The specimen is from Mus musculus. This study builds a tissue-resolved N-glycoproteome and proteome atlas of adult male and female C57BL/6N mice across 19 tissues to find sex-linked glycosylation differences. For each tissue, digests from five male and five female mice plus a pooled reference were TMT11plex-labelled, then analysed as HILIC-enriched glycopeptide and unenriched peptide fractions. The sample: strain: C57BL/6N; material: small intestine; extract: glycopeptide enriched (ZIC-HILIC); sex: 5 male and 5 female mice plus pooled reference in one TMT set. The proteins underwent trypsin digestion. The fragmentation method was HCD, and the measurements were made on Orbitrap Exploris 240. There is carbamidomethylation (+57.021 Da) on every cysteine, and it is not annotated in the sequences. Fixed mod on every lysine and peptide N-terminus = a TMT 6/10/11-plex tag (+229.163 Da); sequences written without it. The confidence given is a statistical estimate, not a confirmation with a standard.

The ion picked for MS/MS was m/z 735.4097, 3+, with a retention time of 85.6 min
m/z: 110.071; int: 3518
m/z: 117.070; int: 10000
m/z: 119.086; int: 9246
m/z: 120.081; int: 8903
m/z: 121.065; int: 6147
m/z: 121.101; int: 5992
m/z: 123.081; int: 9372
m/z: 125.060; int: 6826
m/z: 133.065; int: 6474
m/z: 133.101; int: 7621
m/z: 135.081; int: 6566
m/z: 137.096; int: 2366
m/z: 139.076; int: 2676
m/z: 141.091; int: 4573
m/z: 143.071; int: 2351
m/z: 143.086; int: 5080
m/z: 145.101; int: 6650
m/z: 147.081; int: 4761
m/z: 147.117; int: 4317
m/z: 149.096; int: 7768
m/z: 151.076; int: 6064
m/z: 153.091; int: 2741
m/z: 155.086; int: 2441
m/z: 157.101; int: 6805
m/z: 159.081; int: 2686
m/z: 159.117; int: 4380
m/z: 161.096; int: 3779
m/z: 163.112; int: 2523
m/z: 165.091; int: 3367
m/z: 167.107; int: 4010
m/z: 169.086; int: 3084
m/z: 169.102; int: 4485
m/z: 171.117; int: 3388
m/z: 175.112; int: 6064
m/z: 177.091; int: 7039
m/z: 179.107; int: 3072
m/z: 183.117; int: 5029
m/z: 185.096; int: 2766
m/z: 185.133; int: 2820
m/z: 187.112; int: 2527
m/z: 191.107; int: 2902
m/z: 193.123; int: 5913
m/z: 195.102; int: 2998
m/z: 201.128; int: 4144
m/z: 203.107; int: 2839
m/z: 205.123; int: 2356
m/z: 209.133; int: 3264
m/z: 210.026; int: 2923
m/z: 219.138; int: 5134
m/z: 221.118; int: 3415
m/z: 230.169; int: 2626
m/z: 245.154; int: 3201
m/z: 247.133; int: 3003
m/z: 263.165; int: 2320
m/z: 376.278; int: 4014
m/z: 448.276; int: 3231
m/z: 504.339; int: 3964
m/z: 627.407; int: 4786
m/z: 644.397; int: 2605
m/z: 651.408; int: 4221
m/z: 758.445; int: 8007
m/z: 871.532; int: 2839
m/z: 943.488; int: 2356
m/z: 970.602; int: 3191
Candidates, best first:
#1 AFPVNAATFLSYEYLLR [medium, 70%]
#2 anything else [very low, 30%]
Peak labels: 120.081 [imm F], 230.169 [intact tag], 448.276 [b2], 644.397 [b4], 758.445 [b5], 943.488 [y7]